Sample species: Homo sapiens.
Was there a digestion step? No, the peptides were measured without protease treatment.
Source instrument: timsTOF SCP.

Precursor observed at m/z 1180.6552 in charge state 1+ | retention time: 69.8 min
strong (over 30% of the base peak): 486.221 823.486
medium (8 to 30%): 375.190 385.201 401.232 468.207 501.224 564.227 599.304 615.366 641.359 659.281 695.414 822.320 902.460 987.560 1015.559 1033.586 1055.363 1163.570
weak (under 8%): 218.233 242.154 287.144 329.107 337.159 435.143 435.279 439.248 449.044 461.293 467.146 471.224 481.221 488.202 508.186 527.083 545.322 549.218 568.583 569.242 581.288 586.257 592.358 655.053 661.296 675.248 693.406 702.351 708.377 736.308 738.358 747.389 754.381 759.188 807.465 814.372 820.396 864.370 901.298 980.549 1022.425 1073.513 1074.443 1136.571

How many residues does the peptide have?
It contains 9 residues.

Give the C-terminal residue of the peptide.
F = phenylalanine.

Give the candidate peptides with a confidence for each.
- EIDQLFRIF (prob. 99%)

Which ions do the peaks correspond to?
mz,ion
242.154,int. QL
435.279,y3
468.207,b4-H2O
486.221,b4
545.322,int. QLFR
581.288,b5-H2O
599.304,b5
695.414,y5
823.486,y6
987.560,a8
1015.559,b8
1033.586,y8-H2O